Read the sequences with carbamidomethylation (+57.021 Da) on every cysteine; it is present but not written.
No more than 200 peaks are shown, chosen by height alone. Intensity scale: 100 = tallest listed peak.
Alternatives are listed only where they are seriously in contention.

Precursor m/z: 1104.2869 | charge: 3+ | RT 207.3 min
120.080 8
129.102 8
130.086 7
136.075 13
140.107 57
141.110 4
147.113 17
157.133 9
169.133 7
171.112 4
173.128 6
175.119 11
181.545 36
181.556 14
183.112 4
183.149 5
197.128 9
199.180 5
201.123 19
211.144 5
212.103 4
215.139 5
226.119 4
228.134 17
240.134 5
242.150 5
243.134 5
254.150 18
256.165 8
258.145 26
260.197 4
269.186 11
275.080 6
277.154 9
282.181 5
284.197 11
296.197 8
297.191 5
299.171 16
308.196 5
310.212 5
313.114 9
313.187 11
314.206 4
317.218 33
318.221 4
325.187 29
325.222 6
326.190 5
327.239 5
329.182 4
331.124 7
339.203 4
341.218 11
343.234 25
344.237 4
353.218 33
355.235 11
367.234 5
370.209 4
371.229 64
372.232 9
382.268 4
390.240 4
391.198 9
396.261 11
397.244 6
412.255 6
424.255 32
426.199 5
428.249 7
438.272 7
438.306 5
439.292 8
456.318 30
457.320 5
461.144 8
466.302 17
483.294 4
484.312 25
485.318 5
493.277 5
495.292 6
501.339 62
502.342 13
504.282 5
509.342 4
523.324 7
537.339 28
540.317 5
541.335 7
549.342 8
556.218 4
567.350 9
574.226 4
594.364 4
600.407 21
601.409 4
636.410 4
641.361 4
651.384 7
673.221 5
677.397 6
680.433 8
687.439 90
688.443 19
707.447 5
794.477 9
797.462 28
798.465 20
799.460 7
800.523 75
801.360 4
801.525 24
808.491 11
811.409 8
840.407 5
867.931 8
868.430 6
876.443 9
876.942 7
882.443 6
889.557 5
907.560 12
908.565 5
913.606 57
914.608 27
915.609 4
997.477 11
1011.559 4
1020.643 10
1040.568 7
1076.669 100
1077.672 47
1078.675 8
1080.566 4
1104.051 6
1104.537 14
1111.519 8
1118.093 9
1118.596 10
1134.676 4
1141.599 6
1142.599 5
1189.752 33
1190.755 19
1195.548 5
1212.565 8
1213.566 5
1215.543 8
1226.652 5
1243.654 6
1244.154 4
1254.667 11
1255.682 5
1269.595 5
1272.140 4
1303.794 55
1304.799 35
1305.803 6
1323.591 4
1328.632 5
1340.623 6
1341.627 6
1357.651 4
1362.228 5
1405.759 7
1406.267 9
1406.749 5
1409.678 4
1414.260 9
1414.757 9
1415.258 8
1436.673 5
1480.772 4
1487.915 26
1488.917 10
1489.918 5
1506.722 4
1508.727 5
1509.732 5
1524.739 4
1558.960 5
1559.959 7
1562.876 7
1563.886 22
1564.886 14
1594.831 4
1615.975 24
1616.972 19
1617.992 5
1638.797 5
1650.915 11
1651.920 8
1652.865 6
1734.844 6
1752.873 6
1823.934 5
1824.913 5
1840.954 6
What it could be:
  ISLGLPVGAVINCADNTGAK[+56.0262]NLYIISVK[+56.0262]GIK (90%)
Formula: C149H252N38O44S; Bonds covered: 25 of 30; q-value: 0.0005; From protein: Large ribosomal subunit protein uL14 (RPL23, P62829); Position in protein: 16-46; Protein's organism: Homo sapiens; Measured neutral mass: 3309.839 Da; Stretches of unproven order: I1-S2, P6-V7, G8-A9, C13-D15
Annotation: 1076.669 is y9, 687.439 is y6, 800.523 is y7, 371.229 is b4, 501.339 is y4, 913.606 is y8, 1303.794 is y11, 1077.672 is y9 iso1, 1304.799 is y11 iso1, 317.218 is y3, 1189.752 is y10, 353.218 is b4-H2O, 424.255 is internal-PVGAV, 456.318 is a5, 325.187 is internal-PVGA, 537.339 is internal-PVGAVI, 914.608 is y8 iso1, 258.145 is internal-SLG, 1487.915 is y12, 343.234 is a4, 484.312 is b5, 1615.975 is y14, 801.525 is y7 iso1, 600.407 is y5, 201.123 is b2, 688.443 is y6 iso1, 1616.972 is y14 iso1, 1190.755 is y10 iso1, 254.150 is internal-PVG, 228.134 is internal-IN, 147.113 is y1, 466.302 is b5-H2O, 299.171 is internal-K[+56.0262]N, 136.075 is immonium Y, 502.342 is y4 iso1, 907.560 is b10, 284.197 is internal-VK[+56.0262], 355.235 is internal-K[+56.0262]GI, 341.218 is internal-VK[+56.0262]G, 808.491 is b9, 313.187 is internal-GAK[+56.0262], 1118.596 is b22²⁺ iso1, 1488.917 is y12 iso1, 1020.643 is b11, 1118.093 is b22²⁺, 197.128 is internal-PV, 391.198 is internal-NLY, 372.232 is b4 iso1, 1406.267 is b27²⁺ iso1, 1414.260 is y26²⁺, 1414.757 is y26²⁺ iso1, 277.154 is internal-LY, 313.114 is internal-DNT-H2O, 129.102 is y1-H2O, 296.197 is b3-H2O, 680.433 is b7, 461.144 is internal-NCAD, 1078.675 is y9 iso2, 256.165 is internal-AK[+56.0262], 1415.258 is y26²⁺ iso2, 1405.759 is b27²⁺, 169.133 is internal-PV-CO, 130.086 is y1-NH3, 428.249 is internal-SVK[+56.0262]G, 331.124 is internal-DNT, 1559.959 is y13 iso1, 412.255 is internal-K[+56.0262]NL, 1305.803 is y11 iso2, 275.080 is internal-NC, 173.128 is a2, 310.212 is internal-LPV, 1489.918 is y12 iso2, 504.282 is internal-NLYI, 367.234 is internal-GLPV, 1823.934 is b19, 240.134 is internal-SLG-H2O, 1558.960 is y13, 457.320 is a5 iso1, 183.149 is internal-LP-CO, 485.318 is b5 iso1, 211.144 is internal-LP, 242.150 is internal-K[+56.0262]G, 326.190 is internal-PVGA iso1, 908.565 is b10 iso1, 889.557 is b10-H2O, 390.240 is internal-LYI, 1080.566 is y19-NH3²⁺, 183.112 is b2-H2O, 1594.831 is b16, 483.294 is internal-AK[+56.0262]NL, 915.609 is y8 iso2, 318.221 is y3 iso1, 314.206 is b3, 370.209 is internal-AK[+56.0262]N, 260.197 is y2, 1134.676 is b12, 344.237 is a4 iso1, 171.112 is internal-LG, 1480.772 is b15, 601.409 is y5 iso1

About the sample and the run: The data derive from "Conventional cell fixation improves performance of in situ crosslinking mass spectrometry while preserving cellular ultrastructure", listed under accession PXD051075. The study covers Escherichia coli and Homo sapiens. Sample conditions: strain: A549; material: cells; treatment: 4% formaldehyde fixation; dose: 1 mM labeling reagent; time: 30 min labeling; medium: Ham's F-12K with 10% FBS. The digest was prepared with trypsin. Tandem mass spectra were obtained on Orbitrap Eclipse by means of HCD fragmentation.